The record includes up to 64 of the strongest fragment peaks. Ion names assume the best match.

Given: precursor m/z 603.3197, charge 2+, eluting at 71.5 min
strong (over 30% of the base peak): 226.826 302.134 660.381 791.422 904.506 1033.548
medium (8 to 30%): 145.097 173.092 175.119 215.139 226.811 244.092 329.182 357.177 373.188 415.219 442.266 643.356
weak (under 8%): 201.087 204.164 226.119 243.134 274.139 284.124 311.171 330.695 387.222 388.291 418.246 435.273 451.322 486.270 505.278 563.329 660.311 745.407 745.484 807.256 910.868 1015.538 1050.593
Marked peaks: {"y5+": 660.381, "y6+": 791.422, "y7+": 904.506, "b3+": 302.134, "y8+": 1033.548, "b2+": 173.092, "a2+": 145.097, "y1+": 175.119, "y5-NH3+": 643.356, "int(EI-CO)": 215.139, "b4+": 415.219, "int(PQF)": 373.188, "y3+": 435.273, "int(PQ)": 226.119, "y4+": 563.329, "int(AE)": 201.087, "y8-H2O+": 1015.538, "int(EI)": 243.134, "y5++": 330.695, "int(PQFL)": 486.270, "b3-H2O+": 284.124, "y3-NH3+": 418.246, "a4+": 387.222, "a3+": 274.139}
ID: TAEIMPQFLR
Match confidence: 99%
Mods: none | Calculated mass: 1204.6274 Da | Error: -2.1 ppm | Intensity explained: 70% | Bond coverage: 7 of 9 | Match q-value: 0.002 | Protein: Putative polysaccharide deacetylase (Bd3279, Q6MI90) | Protein's organism: Bdellovibrio bacteriovorus | Order taken from the database: T1-A2, F8-L9

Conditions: The protease used was trypsin. Instrument | Orbitrap Fusion Lumos.